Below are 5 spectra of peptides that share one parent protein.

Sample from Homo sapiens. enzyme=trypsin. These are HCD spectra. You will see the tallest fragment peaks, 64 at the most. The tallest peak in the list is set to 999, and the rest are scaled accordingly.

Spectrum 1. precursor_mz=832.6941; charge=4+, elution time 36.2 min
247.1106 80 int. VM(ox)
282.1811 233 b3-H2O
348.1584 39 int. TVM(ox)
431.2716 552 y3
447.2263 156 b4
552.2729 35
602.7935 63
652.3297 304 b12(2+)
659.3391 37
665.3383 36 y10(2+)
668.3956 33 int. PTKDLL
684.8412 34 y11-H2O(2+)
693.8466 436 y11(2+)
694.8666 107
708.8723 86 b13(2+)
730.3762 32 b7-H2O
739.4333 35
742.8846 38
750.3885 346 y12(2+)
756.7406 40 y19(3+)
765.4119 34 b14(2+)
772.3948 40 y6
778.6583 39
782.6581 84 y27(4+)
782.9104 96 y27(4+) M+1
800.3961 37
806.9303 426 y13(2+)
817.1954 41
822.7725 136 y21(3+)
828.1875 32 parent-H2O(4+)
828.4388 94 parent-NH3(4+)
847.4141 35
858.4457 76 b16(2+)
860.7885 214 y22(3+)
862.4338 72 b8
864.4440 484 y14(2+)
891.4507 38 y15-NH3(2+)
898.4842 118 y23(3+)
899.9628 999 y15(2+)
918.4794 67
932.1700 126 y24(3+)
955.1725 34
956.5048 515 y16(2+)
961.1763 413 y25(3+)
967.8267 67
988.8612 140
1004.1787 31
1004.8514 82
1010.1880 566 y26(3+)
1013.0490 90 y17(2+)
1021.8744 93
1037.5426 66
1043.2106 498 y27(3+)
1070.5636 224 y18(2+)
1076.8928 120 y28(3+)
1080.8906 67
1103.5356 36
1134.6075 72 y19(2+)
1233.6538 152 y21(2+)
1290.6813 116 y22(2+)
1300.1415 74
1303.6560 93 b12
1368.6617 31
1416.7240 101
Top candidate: VTVM(ox)STINPTKDLLADLIGC(cam)QRLPEDQRK - confident

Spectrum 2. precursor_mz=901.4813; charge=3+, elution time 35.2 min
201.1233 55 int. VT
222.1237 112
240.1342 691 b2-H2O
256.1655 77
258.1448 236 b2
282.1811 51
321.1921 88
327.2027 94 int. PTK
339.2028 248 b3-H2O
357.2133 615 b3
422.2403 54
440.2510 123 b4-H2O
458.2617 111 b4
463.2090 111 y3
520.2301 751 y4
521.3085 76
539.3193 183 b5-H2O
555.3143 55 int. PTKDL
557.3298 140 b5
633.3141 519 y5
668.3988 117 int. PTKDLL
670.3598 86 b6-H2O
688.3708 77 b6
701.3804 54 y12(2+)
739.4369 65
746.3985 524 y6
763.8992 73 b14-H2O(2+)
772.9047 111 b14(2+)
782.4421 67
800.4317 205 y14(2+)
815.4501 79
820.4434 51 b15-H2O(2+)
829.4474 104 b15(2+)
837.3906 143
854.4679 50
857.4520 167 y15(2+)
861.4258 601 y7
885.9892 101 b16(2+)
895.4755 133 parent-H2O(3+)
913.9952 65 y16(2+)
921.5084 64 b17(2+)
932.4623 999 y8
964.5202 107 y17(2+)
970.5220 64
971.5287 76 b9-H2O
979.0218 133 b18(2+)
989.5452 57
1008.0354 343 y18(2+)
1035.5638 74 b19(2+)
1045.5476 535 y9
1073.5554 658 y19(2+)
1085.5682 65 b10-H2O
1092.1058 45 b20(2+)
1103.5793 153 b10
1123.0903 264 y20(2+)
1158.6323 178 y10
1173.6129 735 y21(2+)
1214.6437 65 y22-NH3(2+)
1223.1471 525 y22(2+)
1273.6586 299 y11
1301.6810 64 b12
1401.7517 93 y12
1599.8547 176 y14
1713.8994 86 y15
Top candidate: EKVTVMSTINPTKDLLADLIGC(cam)QR - confident

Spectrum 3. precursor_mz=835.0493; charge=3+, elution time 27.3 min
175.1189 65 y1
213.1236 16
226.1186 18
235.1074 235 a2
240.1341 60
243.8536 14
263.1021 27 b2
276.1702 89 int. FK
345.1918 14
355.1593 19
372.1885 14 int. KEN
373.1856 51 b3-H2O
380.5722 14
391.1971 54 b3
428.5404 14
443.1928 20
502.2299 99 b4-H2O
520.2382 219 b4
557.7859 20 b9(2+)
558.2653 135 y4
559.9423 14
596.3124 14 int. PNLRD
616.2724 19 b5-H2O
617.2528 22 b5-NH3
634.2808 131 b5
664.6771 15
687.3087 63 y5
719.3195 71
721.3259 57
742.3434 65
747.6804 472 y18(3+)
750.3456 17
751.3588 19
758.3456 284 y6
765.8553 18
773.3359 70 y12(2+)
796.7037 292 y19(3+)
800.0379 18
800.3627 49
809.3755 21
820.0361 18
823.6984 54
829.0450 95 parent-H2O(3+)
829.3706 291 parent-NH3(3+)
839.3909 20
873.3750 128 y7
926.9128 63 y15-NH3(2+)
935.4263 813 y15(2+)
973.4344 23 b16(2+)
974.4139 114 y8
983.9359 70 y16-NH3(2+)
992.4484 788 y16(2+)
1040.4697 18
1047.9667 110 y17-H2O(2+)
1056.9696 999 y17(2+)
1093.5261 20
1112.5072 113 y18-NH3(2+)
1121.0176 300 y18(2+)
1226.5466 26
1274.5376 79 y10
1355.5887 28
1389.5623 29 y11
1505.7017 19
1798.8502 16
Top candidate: DFKENPNLRDNWTDAEGYYR - confident

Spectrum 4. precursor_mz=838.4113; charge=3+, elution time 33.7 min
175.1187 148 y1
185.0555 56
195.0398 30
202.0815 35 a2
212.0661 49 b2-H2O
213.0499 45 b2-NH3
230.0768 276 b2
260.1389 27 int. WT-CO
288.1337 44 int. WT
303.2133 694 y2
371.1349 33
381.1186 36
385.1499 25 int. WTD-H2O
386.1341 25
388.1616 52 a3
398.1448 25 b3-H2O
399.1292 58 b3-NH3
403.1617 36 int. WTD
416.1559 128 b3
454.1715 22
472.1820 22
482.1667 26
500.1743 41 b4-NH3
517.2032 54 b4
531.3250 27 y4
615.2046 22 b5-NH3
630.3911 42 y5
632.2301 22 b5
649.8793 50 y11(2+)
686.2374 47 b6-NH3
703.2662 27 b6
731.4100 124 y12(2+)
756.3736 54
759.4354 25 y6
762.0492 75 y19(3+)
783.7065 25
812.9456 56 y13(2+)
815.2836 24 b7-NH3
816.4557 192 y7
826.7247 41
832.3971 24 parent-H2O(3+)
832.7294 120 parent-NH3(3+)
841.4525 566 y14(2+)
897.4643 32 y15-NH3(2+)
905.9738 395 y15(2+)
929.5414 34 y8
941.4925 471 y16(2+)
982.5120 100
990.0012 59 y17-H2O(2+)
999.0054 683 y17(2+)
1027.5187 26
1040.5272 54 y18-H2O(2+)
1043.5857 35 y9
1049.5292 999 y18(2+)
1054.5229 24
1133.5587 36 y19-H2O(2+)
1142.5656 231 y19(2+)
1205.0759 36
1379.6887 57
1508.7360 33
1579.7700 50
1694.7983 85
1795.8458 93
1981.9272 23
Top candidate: DNWTDAEGYYRVNIGEVLDKR - confident

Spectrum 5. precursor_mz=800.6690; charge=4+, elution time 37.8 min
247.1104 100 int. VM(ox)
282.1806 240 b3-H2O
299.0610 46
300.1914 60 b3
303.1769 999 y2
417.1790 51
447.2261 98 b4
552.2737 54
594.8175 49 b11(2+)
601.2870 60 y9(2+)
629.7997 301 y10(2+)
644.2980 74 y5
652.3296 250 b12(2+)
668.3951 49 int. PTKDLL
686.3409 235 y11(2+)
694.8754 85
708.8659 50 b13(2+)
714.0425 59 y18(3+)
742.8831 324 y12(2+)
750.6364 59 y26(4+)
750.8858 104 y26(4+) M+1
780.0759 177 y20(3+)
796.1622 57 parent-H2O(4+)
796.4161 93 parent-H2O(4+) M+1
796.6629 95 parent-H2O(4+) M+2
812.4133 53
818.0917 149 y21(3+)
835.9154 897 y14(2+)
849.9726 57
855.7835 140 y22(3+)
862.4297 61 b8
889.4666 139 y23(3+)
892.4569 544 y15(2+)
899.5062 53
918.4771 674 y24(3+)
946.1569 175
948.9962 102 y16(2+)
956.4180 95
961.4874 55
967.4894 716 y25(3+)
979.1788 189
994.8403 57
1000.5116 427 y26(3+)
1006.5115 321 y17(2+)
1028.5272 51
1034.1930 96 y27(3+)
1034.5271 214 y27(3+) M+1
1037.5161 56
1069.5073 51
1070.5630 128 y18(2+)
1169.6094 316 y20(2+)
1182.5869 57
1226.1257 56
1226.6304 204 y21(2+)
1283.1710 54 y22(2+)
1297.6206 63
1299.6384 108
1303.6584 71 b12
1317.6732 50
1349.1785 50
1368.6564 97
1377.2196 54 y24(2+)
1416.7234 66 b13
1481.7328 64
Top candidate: VTVM(ox)STINPTKDLLADLIGC(cam)QRLPEDQR - confident

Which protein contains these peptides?
Serine/threonine-protein kinase PRP4 homolog (PRP4K, Q13523).

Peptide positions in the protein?
DFKENPNLRDNWTDAEGYYR (657-676), DNWTDAEGYYRVNIGEVLDKR (666-686), EKVTVMSTINPTKDLLADLIGCQR (941-964), VTVMSTINPTKDLLADLIGCQRLPEDQR (943-970), VTVMSTINPTKDLLADLIGCQRLPEDQRK (943-971).

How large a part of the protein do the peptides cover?
Coverage 6% (61/1007 residues).